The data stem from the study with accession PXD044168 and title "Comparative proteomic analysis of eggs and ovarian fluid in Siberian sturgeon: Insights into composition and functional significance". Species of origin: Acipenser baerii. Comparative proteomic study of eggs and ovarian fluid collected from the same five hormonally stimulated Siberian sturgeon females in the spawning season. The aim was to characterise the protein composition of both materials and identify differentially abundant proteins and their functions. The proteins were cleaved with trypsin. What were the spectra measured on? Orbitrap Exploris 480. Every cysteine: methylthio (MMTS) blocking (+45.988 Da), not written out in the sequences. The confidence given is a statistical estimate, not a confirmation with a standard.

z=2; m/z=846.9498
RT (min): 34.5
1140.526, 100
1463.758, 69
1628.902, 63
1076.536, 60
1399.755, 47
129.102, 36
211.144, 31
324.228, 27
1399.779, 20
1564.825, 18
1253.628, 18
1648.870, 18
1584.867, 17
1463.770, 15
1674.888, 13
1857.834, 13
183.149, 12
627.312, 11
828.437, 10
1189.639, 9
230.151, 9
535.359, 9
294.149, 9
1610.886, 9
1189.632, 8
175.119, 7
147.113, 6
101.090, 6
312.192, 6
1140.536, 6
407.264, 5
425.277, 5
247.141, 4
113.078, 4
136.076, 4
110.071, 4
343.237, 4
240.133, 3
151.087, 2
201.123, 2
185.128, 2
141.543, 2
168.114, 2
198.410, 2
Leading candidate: KTPLLPDSAQVNIM(ox)K and a sodium ion in place of a proton (+21.982 Da), position not fixed by the fragments
P(correct): 20%
Alternative assignments: KTPILPDSAQVNIM(ox)K + a sodium ion in place of a proton (+21.982 Da) (site open) (confidence 20%)
Neutral mass: 1691.885 Da
Peak assignments for the first candidate: y1 +K at 147.113, y2 +M(ox) at 294.149, y10 at 1140.536, y11 +L at 1253.628, y11++ at 627.312, y13 +PL at 1463.758, b2 +KT at 230.151, b13 at 1399.755, y1-H2O at 129.102, y3-CH4SO at 343.237, y10-CH4SO at 1076.536, b5-H2O at 535.359, int. TPL at 312.192, int. PLL at 324.228, int. TPLL at 425.277